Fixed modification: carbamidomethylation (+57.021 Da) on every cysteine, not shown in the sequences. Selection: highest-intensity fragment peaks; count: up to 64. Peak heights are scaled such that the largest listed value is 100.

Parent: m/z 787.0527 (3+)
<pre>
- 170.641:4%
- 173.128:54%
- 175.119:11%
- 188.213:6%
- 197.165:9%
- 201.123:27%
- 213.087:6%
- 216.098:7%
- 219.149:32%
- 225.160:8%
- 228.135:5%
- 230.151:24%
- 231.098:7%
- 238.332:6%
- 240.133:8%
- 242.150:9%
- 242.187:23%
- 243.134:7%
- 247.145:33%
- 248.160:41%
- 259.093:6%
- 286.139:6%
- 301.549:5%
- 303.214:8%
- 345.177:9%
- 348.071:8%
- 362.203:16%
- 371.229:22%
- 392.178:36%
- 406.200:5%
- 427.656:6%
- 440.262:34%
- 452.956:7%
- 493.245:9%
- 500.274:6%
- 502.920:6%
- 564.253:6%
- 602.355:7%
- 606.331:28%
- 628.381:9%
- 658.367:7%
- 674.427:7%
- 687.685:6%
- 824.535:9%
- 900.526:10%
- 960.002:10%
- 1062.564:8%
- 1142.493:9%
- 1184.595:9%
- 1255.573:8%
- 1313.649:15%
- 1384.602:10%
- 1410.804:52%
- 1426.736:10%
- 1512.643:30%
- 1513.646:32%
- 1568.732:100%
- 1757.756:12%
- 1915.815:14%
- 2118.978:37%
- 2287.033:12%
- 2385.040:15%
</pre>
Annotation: 225.16 is b2-NH3, 230.15 is y2-H2O, 242.19 is b2, 248.16 is y2, 345.18 is y3-NH3, 362.20 is y3, 371.23 is b3, 493.25 is y4, 500.27 is b4, 606.33 is y5
Match: LKEELEESFREFTDLMNTK
Certainty: 90%
PTMs: none | Formula: C103H163N25O36S | Explained intensity: 19% | Bonds covered: 7 of 18 | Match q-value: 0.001 | Taxon: Schistosoma mansoni | Observed mass: 2358.136 Da

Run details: Sample organism: Schistosoma mansoni. Experimental condition: material: esophageal fragment; time: adult, 45 days after mouse infection. The proteins had been digested by trypsin.